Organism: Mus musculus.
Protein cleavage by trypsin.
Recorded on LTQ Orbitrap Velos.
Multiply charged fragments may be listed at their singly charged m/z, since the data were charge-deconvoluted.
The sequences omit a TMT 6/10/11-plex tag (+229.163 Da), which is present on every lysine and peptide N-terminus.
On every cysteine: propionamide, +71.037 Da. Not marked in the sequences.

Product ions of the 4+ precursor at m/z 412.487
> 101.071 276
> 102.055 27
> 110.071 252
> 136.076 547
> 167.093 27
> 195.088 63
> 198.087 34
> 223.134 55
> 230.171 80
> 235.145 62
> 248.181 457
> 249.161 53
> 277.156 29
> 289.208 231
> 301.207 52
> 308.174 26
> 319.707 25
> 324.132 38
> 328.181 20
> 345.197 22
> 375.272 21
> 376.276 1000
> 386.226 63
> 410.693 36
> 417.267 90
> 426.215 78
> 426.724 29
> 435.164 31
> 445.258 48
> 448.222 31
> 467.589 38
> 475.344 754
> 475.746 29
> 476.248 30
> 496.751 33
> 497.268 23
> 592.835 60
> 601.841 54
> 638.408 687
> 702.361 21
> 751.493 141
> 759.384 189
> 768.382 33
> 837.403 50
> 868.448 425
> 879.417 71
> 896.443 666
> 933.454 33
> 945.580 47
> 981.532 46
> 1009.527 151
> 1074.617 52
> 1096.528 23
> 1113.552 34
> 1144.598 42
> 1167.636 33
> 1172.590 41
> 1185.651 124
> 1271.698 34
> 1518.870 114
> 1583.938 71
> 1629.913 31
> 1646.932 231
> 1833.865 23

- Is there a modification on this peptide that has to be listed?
  Modifications to report: none.

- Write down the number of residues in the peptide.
  10 residues long.

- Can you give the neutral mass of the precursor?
  M = (m/z − 1.00728) × 4 = 1645.919 Da.

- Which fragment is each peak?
  y1 at 376.276, y2 at 475.344, y6 at 945.580, y7 at 1074.617, y8++ at 601.841, b2 at 445.258, b4 at 702.361, b8 at 1172.590, y5-H2O++ at 386.226, y8-NH3 at 1185.651, y8-H2O++ at 592.835, a1 at 289.208, a2 at 417.267, a8 at 1144.598, p at 1646.932, Imm-Q at 101.071, Imm-E at 102.055, whole tag at 230.171

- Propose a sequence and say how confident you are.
  SQQERENAVK
Estimated probability: 0.95

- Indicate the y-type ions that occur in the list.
  y1, y2, y6, y7 and y8.

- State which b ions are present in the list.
  b2, b4 and b8.

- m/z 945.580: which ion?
  Peak m/z 945.580 -> y6: the last 6 residues (RENAVK), charge 1+.

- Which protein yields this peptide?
  Predicted gene 4884 (Gm4884, E9PVP9), residues 658 to 667.